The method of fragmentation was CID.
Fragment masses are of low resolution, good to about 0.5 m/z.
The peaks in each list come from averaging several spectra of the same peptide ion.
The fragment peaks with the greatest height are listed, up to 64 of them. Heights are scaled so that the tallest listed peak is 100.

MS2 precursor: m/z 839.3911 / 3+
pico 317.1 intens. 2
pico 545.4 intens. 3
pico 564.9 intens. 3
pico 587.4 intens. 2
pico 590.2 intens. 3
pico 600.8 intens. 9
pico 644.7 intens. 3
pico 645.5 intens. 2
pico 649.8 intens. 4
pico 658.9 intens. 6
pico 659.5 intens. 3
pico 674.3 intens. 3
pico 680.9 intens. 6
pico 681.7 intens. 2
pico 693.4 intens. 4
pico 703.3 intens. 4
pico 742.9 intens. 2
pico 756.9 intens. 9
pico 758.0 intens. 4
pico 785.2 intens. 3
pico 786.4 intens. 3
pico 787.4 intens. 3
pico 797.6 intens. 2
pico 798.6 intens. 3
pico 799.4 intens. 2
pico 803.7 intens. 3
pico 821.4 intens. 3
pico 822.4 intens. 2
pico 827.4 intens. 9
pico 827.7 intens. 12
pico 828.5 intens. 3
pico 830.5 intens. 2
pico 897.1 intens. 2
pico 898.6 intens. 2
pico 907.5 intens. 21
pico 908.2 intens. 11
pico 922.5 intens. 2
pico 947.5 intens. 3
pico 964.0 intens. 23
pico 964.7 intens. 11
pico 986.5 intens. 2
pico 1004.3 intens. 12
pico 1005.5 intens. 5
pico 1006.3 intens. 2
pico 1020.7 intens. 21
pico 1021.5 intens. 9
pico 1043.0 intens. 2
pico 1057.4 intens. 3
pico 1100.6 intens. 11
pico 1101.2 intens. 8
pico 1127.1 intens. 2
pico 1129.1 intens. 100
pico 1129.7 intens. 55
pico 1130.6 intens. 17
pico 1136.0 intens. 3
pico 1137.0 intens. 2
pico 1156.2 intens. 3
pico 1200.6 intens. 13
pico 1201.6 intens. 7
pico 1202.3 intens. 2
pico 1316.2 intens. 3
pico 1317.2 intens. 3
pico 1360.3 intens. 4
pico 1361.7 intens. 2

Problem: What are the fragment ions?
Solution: b3 (317.1), y5 (545.4), b5 (590.2), y11(2+) (600.8), b11(2+) (658.9), y6 (674.3), b6 (703.3), b13(2+) (756.9), y7 (787.4), y15(2+) (827.7), y16(2+) (907.5), y8 (947.5), y17(2+) (964.0), y9 (1004.3), y18(2+) (1020.7), b18(2+) (1043.0), b9 (1057.4), y19(2+) (1100.6), y20(2+) (1129.1), b20(2+) (1136.0), y11 (1200.6), y11 13C (1201.6)

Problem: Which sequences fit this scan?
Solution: C[Carbamidomethyl]VGC[Carbamidomethyl]LLC[Carbamidomethyl]GHVC[Carbamidomethyl]PVGC[Carbamidomethyl]IELGEVK (confidence 99%)

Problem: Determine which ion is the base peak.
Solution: m/z 1129.1: y20(2+), the last 20 residues (GCLLCGHVCPVGCIELGEVK), charge 2+.

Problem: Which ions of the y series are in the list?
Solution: y5, y6, y7, y8, y9, y11, y15, y16, y17, y18, y19 and y20.

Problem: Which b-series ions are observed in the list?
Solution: b3, b5, b6, b9, b11, b13, b18 and b20.